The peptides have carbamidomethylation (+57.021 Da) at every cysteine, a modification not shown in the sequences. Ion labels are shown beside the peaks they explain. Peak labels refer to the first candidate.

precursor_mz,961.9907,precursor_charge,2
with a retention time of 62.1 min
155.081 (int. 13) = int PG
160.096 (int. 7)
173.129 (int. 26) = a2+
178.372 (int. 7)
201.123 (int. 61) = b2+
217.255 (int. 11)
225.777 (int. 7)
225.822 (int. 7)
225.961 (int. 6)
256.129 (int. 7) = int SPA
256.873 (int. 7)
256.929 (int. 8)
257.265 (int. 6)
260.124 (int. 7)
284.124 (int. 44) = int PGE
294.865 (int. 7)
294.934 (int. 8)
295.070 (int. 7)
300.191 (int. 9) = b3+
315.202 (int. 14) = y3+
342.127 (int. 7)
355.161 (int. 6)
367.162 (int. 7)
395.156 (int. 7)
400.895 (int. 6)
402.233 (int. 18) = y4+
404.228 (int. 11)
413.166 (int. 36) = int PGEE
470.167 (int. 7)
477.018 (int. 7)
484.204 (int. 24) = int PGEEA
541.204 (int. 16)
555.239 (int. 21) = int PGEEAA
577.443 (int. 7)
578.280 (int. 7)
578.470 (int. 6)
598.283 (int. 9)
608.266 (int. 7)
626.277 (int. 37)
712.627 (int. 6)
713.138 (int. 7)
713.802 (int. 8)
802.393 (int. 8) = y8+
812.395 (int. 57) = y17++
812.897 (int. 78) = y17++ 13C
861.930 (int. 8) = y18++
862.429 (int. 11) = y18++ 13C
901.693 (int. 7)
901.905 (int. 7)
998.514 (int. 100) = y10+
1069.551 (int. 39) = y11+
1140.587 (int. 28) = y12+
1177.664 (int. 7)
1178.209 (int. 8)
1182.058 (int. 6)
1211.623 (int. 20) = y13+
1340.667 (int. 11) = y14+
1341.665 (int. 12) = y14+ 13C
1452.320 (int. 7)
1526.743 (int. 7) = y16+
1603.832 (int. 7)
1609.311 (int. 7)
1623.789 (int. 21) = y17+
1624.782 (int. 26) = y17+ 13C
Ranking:
  SIVPGEEAAAPVAEAESPAK: 0.99
PTMs: none | Molecular formula: C83H135N21O31 | Backbone bonds with an ion: 11 of 19 | Protein match: H/ACA ribonucleoprotein complex subunit 2 (A0A0F7SVB3) | Protein positions: 14-33 | Protein's organism: Phaffia rhodozyma | Neutral mass: 1921.967 Da | Order not shown by the fragments: S1-I2, G5-E6, P11-V12, A13-E16, P18-K20

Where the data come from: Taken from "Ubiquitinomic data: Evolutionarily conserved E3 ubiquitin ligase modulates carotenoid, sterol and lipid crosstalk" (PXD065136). Sample organism: Phaffia rhodozyma. Sample conditions: strain: CBS 6938; material: cells; time: 12 h culture; extract: K-ε-GG ubiquitin remnant peptide enrichment. Peptides were generated by digestion with trypsin. Spectra were acquired by HCD fragmentation; the instrument was Q Exactive HF-X.